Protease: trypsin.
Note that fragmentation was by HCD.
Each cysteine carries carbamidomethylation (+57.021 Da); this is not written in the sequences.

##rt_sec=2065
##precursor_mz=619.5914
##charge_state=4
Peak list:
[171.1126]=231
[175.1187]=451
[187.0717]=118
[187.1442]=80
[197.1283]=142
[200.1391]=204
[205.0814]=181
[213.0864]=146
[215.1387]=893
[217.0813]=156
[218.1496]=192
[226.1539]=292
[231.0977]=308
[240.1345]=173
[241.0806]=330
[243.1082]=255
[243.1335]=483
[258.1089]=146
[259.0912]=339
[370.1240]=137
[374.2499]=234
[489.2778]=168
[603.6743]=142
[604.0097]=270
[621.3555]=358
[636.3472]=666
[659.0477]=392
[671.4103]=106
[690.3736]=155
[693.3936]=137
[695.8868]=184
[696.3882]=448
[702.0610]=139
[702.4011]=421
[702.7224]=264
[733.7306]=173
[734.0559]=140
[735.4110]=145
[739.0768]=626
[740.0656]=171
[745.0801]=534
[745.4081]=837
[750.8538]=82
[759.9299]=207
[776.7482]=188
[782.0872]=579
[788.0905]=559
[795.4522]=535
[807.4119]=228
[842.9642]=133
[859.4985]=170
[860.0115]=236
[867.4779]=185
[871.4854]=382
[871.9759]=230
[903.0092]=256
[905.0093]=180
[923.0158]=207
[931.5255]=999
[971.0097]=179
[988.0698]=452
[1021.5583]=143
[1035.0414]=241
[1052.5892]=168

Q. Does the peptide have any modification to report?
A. No modification to report.

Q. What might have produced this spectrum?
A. IEEELGSKAKFAGRNFRNPLAK (99%)

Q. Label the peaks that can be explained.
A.
200.1391  y2-H2O
215.1387  a2
218.1496  y2
243.1335  b2
621.3555  y17³⁺
659.0477  y18³⁺
695.8868  y12²⁺
702.0610  y19³⁺
745.0801  y20³⁺
745.4081  y20³⁺ 13C
759.9299  y13²⁺
788.0905  y21³⁺
795.4522  y14²⁺
807.4119  b15-NH3²⁺
859.4985  y15²⁺
903.0092  y16²⁺
923.0158  y17-NH3²⁺
931.5255  y17²⁺
988.0698  y18²⁺
1052.5892  y19²⁺